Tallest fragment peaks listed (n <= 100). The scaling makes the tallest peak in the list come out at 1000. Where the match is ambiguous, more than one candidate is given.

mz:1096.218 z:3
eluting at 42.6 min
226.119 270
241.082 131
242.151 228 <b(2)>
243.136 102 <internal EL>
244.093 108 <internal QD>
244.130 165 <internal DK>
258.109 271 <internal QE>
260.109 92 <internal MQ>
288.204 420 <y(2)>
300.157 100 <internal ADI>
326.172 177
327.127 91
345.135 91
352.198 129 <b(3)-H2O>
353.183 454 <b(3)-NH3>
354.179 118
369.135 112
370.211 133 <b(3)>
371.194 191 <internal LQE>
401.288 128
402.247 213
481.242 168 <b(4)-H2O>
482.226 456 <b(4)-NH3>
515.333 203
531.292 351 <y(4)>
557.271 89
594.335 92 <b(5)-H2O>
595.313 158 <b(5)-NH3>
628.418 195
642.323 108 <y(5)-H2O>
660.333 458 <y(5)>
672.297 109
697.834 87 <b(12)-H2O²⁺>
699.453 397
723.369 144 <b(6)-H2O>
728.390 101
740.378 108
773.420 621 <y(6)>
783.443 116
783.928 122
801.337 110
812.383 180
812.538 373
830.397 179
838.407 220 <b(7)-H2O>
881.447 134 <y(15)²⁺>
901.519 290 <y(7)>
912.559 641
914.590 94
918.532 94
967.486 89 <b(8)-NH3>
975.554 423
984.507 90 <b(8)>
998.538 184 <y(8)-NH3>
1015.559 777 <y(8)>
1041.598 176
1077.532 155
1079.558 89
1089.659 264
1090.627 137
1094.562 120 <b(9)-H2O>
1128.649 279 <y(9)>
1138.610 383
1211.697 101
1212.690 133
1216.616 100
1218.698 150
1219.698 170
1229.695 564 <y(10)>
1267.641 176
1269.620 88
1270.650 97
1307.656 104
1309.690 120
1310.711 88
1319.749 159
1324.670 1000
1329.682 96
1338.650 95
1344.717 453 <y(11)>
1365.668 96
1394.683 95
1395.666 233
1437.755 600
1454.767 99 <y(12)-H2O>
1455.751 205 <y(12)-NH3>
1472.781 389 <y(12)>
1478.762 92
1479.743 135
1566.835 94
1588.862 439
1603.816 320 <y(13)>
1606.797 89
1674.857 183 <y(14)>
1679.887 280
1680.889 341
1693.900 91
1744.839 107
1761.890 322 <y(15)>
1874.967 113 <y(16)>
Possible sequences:
- QLQELEDKQNADISAMQDTINKLENELR 0.99
PTMs: none
Share of listed intensity explained: 46%
Bond coverage: 17 of 27
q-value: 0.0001

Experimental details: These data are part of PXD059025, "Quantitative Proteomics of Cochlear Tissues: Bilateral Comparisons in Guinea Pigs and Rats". The study's record names Rattus norvegicus and Cavia porcellus. Experimental condition: run type: fraction series; material: cochlea (whole tissue); health: healthy; extract: SDS-PAGE in-gel trypsin digest; fraction: gel slice 4. The sample was digested using trypsin. Instrument and fragmentation method: Q Exactive, HCD.